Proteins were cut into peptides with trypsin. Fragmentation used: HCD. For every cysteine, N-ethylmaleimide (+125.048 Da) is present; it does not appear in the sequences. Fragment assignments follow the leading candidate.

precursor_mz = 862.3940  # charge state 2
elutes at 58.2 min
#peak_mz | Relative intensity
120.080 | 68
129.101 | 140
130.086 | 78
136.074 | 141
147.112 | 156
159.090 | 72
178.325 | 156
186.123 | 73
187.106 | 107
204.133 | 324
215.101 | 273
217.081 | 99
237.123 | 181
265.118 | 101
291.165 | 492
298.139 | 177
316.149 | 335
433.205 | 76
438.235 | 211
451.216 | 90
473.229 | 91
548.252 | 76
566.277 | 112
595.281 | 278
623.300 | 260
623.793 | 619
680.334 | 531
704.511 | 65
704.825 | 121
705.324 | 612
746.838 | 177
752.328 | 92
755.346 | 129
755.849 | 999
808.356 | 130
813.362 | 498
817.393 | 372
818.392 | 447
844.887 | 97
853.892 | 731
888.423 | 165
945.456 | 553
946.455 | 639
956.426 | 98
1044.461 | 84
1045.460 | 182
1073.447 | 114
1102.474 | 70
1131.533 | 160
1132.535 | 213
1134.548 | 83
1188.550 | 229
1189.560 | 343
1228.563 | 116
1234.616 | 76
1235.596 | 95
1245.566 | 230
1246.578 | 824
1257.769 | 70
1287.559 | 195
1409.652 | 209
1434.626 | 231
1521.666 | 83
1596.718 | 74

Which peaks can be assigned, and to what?
853.892 is p-NH3++ | 946.455 is y11 iso1 | 945.456 is y11 | 680.334 is y8 | 291.165 is y3 | 817.393 is y9 | 316.149 is b3 | 204.133 is y2 | 215.101 is b2 | 623.300 is y14++ | 1245.566 is y14 | 1188.550 is y13 | 1132.535 is y12 iso1 | 438.235 is y4 | 237.123 is int TY-CO | 746.838 is y16-NH3++ | 298.139 is b3-H2O | 888.423 is y10 | 1131.533 is y12 | 147.112 is y1 | 136.074 is immonium Y | 129.101 is y1-H2O | 755.346 is y16++ | 704.825 is y15++ | 1228.563 is y14-NH3 | 566.277 is y12++ | 187.106 is a2 | 265.118 is int TY | 217.081 is int DT | 473.229 is y11++ | 1044.461 is b10 | 130.086 is y1-NH3 | 186.123 is y2-H2O | 159.090 is immonium W | 120.080 is immonium F

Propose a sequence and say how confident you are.
VDTYGGWGAHGGGAFSGK, firm

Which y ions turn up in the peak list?
y1, y2, y3, y4, y8, y9, y10, y11, y12, y13, y14, y15 and y16.

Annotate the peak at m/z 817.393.
The annotation at m/z 817.393 is y9, which stands for the last 9 residues (HGGGAFSGK), charge 1+.